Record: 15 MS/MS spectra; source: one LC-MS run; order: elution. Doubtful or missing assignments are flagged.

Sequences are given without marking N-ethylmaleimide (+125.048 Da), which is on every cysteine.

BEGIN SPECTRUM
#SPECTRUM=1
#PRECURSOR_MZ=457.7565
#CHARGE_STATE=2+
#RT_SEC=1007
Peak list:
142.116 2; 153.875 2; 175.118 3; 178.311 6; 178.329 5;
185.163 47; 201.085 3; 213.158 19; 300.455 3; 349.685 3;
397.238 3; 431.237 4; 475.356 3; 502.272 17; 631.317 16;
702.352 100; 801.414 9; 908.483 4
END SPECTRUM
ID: LVAEAQQR
Probability: 0.95
Molecular formula: C38H67N13O13
Precursor neutral mass: 913.498 Da
Fragment assignments:
y1 175.118
y3 431.237
y4 502.272
y5 631.317
y6 702.352
y7 801.414
b2 213.158
a2 185.163
internal AE 201.085

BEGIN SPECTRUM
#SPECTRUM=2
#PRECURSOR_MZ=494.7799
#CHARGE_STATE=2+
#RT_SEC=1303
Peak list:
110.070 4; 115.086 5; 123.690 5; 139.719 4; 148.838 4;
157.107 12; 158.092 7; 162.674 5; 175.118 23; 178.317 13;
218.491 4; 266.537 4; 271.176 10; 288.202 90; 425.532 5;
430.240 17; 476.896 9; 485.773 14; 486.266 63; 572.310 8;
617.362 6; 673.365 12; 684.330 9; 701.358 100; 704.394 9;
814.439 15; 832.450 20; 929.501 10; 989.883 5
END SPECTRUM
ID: RQSSIELR
Probability: 0.95
Molecular formula: C40H73N15O14
Precursor neutral mass: 987.545 Da
Fragment assignments:
y1 175.118
y2 288.202
y5 617.362
y6 704.394
y7 832.450
b5 572.310
b6 701.358
b7 814.439
y1-H2O 157.107
y1-NH3 158.092
y2-NH3 271.176
b6-NH3 684.330
a6 673.365
p-H2O^2+ 485.773
p-NH3^2+ 486.266

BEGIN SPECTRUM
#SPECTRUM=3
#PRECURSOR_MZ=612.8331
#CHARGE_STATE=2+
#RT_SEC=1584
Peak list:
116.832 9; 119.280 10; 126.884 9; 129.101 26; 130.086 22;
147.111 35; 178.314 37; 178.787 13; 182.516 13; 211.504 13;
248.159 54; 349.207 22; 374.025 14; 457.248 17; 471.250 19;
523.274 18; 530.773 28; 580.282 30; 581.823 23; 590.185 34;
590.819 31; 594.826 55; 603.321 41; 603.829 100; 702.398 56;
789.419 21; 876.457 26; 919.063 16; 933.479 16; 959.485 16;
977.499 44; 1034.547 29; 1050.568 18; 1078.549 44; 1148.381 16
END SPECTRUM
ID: RMTTLVSSTTK
Probability: 0.95
Molecular formula: C50H93N15O18S
Precursor neutral mass: 1223.652 Da
Fragment assignments:
y1 147.111
y2 248.159
y3 349.207
y5 523.274
b5 603.321
b6 702.398
b7 789.419
b8 876.457
b9 977.499
b10 1078.549
y1-H2O 129.101
y1-NH3 130.086
b9-H2O 959.485
b10-H2O^2+ 530.773
p-H2O^2+ 603.829

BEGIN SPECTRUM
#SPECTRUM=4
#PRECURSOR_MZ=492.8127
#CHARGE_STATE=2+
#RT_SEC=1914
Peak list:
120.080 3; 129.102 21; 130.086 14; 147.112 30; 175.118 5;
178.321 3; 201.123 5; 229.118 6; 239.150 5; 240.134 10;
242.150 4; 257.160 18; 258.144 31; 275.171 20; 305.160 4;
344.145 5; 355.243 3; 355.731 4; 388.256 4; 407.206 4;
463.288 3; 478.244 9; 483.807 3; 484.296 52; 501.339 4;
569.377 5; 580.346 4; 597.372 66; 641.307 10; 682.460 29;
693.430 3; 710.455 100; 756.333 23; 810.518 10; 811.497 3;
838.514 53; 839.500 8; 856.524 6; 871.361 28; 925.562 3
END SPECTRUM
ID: RVVELIQK
Probability: 0.80
Lower-ranked matches: anything else, probability 0.20
Precursor neutral mass: 983.611 Da
Fragment assignments:
y1 147.112
y2 275.171
y3 388.256
y4 501.339
b3 355.243
b5 597.372
b6 710.455
b6^2+ 355.731
b7 838.514
y1-H2O 129.102
y1-NH3 130.086
y2-H2O 257.160
y2-NH3 258.144
y7-NH3 811.497
b2-NH3 239.150
b5-NH3 580.346
b6-NH3 693.430
a5 569.377
a6 682.460
a7 810.518
p-H2O^2+ 483.807
internal VE-CO 201.123
internal VE 229.118
internal IQ 242.150

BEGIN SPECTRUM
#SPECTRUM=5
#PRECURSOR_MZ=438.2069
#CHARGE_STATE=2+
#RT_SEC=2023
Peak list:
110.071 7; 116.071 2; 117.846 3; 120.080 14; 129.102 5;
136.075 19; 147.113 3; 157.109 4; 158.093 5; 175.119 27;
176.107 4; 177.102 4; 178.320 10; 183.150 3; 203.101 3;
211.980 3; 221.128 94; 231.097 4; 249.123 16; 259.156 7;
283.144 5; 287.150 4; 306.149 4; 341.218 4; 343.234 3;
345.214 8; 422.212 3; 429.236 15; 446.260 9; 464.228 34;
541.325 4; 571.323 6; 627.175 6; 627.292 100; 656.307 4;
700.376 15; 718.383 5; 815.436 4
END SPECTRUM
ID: TFYGTMR
Probability: 0.40
Lower-ranked matches: anything else, probability 0.60
Precursor neutral mass: 874.399 Da
Fragment assignments:
y1 175.119
y4 464.228
y5 627.292
b2 249.123
y1-H2O 157.109
y1-NH3 158.093
a2 221.128
F immonium 120.080
Y immonium 136.075

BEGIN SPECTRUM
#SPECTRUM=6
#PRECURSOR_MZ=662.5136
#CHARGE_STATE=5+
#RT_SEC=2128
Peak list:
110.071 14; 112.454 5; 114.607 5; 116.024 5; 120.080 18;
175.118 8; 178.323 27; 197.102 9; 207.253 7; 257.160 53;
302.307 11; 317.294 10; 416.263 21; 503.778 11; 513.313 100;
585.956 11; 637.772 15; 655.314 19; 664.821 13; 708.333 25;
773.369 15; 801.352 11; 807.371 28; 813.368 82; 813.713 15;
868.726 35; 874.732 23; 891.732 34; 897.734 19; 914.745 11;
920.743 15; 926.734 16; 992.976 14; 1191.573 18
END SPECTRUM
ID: ATSRPASSAAFGSHSPQVNMHDGSGPSSSPAVAR
Probability: 0.90
Molecular formula: C136H214N46O49S
Precursor neutral mass: 3307.532 Da
Fragment assignments:
y1 175.118
y4 416.263
y5 513.313
y5^2+ 257.160
b13 1191.573
b14^2+ 664.821
b15^2+ 708.333
b20^2+ 992.976
b25^3+ 813.368
b27^3+ 874.732
H immonium 110.071
F immonium 120.080

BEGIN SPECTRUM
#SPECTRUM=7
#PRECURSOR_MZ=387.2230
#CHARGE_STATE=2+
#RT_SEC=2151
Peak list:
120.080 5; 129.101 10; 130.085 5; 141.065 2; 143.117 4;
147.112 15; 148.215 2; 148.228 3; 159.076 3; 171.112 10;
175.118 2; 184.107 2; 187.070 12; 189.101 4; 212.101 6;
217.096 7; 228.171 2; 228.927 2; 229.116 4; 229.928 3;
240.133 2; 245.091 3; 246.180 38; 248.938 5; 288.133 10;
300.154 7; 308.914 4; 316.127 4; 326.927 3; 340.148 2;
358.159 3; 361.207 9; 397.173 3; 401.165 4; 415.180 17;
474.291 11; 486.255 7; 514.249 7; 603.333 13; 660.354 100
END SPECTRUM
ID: IGELDVK
Probability: 0.60
Lower-ranked matches: LGEIDVK, probability 0.35
Precursor neutral mass: 772.431 Da
Fragment assignments, assuming the first:
y1 147.112
y2 246.180
y3 361.207
y4 474.291
y5 603.333
y6 660.354
b2 171.112
b3 300.154
y1-H2O 129.101
y1-NH3 130.085
y2-H2O 228.171
a2 143.117
internal GE-CO 159.076
internal GE 187.070
internal LD 229.116
internal ELD-H2O 340.148
internal ELD 358.159
internal GELD 415.180

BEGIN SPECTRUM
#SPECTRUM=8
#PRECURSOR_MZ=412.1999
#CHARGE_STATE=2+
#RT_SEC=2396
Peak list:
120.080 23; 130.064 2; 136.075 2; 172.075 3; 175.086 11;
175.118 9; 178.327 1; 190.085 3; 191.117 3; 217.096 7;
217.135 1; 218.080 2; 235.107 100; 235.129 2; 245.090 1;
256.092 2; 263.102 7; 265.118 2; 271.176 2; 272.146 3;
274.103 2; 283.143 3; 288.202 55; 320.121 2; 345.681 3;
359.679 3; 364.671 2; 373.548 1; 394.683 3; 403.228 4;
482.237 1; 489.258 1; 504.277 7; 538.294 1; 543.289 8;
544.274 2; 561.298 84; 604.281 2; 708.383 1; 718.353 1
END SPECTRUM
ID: DFGTDLR
Probability: 0.80
Lower-ranked matches: anything else, probability 0.20
Precursor neutral mass: 822.385 Da
Fragment assignments:
y1 175.118
y2 288.202
y3 403.228
y4 504.277
y5 561.298
b2 263.102
b3 320.121
y2-NH3 271.176
y5-H2O 543.289
y5-NH3 544.274
y5-H2O^2+ 272.146
y6-H2O^2+ 345.681
b2-H2O 245.090
a2 235.107
internal GTD-H2O 256.092
internal GTD 274.103
F immonium 120.080

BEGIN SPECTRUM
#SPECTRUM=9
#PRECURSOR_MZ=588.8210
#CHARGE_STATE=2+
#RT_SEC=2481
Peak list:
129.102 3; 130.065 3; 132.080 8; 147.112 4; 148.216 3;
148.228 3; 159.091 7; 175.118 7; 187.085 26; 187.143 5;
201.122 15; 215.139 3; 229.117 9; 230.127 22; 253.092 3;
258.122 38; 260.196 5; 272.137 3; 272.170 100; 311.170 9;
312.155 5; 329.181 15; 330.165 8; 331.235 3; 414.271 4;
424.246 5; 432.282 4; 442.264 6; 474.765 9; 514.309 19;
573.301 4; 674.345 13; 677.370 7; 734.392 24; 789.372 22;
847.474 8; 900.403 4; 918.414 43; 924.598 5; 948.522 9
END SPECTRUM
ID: DITLGYPGGRK
Probability: 0.95
Molecular formula: C52H85N15O16
Precursor neutral mass: 1175.627 Da
Fragment assignments:
y1 147.112
y5 514.309
y6 677.370
y7 734.392
y8 847.474
y8^2+ 424.246
y9 948.522
y9^2+ 474.765
b2 229.117
b3 330.165
y1-H2O 129.102
b3-H2O 312.155
a2 201.122

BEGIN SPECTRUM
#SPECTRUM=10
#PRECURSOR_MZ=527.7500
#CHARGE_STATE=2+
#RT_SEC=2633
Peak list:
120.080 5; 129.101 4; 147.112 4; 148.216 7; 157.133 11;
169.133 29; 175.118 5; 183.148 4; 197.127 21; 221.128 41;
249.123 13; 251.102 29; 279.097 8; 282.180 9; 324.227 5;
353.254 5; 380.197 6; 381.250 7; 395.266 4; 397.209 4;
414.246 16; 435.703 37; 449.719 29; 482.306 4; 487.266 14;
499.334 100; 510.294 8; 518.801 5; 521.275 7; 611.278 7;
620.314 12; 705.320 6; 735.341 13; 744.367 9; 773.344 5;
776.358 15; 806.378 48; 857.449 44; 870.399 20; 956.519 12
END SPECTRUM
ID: TFADTAWSR
Probability: 0.85
Lower-ranked matches: anything else, probability 0.15
Molecular formula: C47H67N13O15
Precursor neutral mass: 1053.485 Da
Fragment assignments:
y1 175.118
y5 620.314
y6 735.341
y7 806.378
b2 249.123
a2 221.128
F immonium 120.080

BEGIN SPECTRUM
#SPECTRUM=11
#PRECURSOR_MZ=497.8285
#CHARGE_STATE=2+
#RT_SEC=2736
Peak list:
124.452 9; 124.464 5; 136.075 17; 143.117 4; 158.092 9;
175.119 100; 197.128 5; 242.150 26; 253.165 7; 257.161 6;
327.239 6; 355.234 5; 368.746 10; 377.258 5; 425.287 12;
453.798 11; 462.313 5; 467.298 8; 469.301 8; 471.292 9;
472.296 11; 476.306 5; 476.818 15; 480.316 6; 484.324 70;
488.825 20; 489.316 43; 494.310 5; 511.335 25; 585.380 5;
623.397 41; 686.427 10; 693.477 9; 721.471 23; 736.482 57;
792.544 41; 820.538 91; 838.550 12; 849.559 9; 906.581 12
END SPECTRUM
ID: AGLLRPLVR
Probability: 0.90
Molecular formula: C45H83N15O10
Precursor neutral mass: 993.642 Da
Fragment assignments:
y1 175.119
y4 484.324
y6^2+ 377.258
y8^2+ 462.313
b3 242.150
b4 355.234
b5 511.335
b7 721.471
b8 820.538
y1-NH3 158.092
y2-NH3 257.161
y4-NH3 467.298
y5-NH3 623.397
y6-NH3 736.482
y6-NH3^2+ 368.746
y7-NH3 849.559
y7-NH3^2+ 425.287
y8-NH3 906.581
y8-NH3^2+ 453.798
b5-NH3 494.310
a4 327.239
a7 693.477
a8 792.544
p-H2O^2+ 488.825
p-NH3^2+ 489.316

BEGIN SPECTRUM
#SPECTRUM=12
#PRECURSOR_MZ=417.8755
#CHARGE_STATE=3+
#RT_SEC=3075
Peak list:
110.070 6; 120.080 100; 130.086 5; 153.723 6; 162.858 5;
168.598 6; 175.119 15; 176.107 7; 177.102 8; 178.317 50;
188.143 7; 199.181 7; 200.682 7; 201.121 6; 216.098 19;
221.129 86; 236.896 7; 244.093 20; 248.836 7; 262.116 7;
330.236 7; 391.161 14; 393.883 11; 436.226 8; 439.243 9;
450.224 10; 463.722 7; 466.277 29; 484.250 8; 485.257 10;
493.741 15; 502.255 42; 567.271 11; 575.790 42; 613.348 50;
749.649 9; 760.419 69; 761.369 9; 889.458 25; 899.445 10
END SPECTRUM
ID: TFNEFFYRK
Probability: 0.98
Molecular formula: C61H82N14O15
Precursor neutral mass: 1250.605 Da
Fragment assignments:
y3 466.277
y4 613.348
y5 760.419
y6 889.458
y7^2+ 502.255
y8^2+ 575.790
y1-NH3 130.086
y6-H2O^2+ 436.226
y7-NH3^2+ 493.741
y8-NH3^2+ 567.271
a2 221.129
internal NE-CO 216.098
internal NE 244.093
internal FNE 391.161
F immonium 120.080

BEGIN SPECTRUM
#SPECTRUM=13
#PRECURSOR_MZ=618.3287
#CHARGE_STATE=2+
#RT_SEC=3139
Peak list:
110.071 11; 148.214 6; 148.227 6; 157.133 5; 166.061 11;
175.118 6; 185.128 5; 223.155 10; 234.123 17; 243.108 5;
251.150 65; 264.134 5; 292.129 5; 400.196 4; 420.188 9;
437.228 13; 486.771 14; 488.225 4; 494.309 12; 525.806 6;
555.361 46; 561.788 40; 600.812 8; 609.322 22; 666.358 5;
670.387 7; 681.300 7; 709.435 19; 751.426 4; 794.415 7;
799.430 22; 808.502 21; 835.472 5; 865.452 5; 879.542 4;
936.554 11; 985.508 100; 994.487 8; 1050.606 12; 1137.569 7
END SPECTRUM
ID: LHWEDPAIVR
Probability: 0.98
Molecular formula: C57H86N16O15
Precursor neutral mass: 1234.643 Da
Fragment assignments:
y1 175.118
y5 555.361
y6 670.387
y7 799.430
y8 985.508
y9^2+ 561.788
b2 251.150
b3 437.228
b5 681.300
a2 223.155
p-H2O^2+ 609.322
internal AI-CO 157.133
internal AI 185.128
H immonium 110.071

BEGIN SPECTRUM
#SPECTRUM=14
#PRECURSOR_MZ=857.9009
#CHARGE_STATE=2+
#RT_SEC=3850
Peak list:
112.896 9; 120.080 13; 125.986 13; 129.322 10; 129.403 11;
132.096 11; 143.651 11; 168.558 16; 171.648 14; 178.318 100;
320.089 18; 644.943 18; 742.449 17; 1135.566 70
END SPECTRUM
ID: DM(ox)GFIPVEENGIYSK
Probability: 0.60
Lower-ranked matches: anything else, probability 0.40
Precursor neutral mass: 1713.787 Da
Fragment assignments:
y10 1135.566
b3 320.089
F immonium 120.080

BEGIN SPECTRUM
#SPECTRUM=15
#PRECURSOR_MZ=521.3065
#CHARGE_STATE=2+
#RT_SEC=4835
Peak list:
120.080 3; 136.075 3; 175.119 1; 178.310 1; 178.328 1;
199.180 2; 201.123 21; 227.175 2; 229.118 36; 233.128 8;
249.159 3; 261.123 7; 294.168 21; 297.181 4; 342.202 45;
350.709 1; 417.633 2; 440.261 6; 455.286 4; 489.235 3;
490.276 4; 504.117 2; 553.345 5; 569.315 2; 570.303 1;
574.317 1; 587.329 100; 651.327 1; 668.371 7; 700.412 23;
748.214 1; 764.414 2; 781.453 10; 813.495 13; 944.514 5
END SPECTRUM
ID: DLLLPPAFR
Probability: 0.95
Molecular formula: C50H80N12O12
Precursor neutral mass: 1040.598 Da
Fragment assignments:
y1 175.119
y4 490.276
y5 587.329
y5^2+ 294.168
y6 700.412
y6^2+ 350.709
y7 813.495
b2 229.118
b3 342.202
b4 455.286
y5-NH3 570.303
a2 201.123
internal LL-CO 199.180
internal LL 227.175
F immonium 120.080

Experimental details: Species listed for the study: Yarrowia lipolytica and Rhodotorula toruloides. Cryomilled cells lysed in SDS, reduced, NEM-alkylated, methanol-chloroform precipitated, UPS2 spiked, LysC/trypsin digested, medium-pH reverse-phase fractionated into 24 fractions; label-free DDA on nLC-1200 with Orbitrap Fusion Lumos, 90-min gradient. The sample: strain: IFO0880; material: cells; method: label-free data-dependent acquisition, Orbitrap Fusion Lumos. The proteins had been digested by trypsin. Fragmentation = HCD.